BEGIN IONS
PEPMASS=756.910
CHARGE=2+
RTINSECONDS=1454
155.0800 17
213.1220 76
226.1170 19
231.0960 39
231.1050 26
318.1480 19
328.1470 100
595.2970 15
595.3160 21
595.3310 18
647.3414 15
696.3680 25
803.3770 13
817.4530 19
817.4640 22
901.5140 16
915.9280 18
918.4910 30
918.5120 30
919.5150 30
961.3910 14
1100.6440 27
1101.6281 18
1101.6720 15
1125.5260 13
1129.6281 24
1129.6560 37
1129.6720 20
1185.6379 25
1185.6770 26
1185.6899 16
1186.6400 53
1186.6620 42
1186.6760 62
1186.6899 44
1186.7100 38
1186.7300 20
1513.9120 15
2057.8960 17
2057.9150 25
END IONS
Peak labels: 231.0960 = y2 | 328.1470 = y3 | 595.3160 = y6 | 696.3680 = y7 | 1185.6379 = y11 | 647.3414 = b5 | 817.4530 = b7 | 918.5120 = b8 | 1185.6770 = b11 | 919.5150 = b8 M+1
Call: VEVYRAVTPLGPPD - 90%
PTMs: none; Formula: C69H109N17O21; Monoisotopic mass: 1511.7984 Da; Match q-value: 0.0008; Protein's organism: Homo sapiens; Observed mass: 1511.805 Da

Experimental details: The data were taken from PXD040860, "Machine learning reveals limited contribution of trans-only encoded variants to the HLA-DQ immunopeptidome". Species of origin: Homo sapiens. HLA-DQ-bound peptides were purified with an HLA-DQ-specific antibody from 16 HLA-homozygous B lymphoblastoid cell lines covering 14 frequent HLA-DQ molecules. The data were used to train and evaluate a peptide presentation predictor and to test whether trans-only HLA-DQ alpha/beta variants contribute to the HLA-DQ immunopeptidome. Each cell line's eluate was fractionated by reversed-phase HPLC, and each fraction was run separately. Sample details: run type: fraction series; strain: IHW09043; material: HLA-homozygous B lymphoblastoid cells; medium: RPMI with 15% fetal bovine serum and sodium pyruvate; extract: HLA-DQ-bound peptides (SPVL3 antibody affinity eluate); fraction: RP-HPLC fraction 22. Was there a digestion step? No, the peptides were measured without protease treatment. The mass spectrometer was TripleTOF 5600.